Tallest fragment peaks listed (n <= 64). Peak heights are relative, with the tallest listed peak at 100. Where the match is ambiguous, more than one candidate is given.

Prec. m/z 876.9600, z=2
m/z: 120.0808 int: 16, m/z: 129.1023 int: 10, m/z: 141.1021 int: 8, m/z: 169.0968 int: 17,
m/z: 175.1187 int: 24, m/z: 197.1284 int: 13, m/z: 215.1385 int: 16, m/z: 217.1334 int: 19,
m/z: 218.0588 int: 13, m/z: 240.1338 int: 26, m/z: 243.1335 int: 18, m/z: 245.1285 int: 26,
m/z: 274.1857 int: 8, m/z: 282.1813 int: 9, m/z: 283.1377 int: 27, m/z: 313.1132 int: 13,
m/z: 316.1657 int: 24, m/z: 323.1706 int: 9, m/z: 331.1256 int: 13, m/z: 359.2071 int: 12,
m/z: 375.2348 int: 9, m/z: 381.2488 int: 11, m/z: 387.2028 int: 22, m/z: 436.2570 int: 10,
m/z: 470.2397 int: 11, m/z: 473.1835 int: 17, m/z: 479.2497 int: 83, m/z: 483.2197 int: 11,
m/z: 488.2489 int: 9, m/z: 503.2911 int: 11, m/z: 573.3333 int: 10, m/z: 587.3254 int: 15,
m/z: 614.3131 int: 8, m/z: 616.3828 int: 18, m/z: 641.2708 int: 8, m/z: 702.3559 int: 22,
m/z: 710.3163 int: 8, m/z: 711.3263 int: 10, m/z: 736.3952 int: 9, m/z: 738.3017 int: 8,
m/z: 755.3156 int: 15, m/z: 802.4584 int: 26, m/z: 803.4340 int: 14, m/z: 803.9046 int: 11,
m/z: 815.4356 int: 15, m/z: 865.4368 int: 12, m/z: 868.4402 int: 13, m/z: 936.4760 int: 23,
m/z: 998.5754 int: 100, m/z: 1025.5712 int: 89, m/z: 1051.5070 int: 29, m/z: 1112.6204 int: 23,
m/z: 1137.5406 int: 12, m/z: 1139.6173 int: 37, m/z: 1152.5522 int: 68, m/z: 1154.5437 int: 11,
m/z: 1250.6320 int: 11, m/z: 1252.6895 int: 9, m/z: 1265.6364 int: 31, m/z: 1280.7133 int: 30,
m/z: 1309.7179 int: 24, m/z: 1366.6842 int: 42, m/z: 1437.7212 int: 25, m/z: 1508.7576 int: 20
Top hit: IEDDPANPVWLQTVR (prob. 90%) or ESNLGLNPIIDGQNLR (prob. 5%)
Different peptides fit this precursor.
Modifications: none | Molecular formula: C78H121N21O25 | Precursor mass error: +12.1 ppm | Share of listed intensity explained: 29% | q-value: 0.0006 | Observed mass: 1751.905 Da | Order not fixed by the main ion series: I1-E2, P5-A6, P8-V9
Peak annotations (top candidate):
- 998.5754: y8
- 1280.7133: y11
- 283.1377: int(PAN)
- 802.4584: y6
- 175.1187: y1
- 1112.6204: y9
- 243.1335: b2
- 616.3828: y5
- 473.1835: b4
- 215.1385: a2
- 755.3156: b7
- 868.4402: p-NH3²⁺
- 1137.5406: b10
- 503.2911: y4
- 375.2348: y3
- 738.3017: b7-NH3
- 274.1857: y2
- 641.2708: b6
Probably co-isolated: FPAATLTDAEYEAVVR, 2+, precursor 876.95. Ions: b2 245.1285, b3 316.1657, b4 387.2028, b5 488.2489, y5 573.3333, y6 736.3952, y7 865.4368, y8 936.4760, y9 1051.5070, y10 1152.5522, y11 1265.6364, y12 1366.6842, y13 1437.7212, y14 1508.7576

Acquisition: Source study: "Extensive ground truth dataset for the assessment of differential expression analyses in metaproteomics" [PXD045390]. For digestion, trypsin was used. MS2 spectra: HCD, acquired on Orbitrap Exploris 480.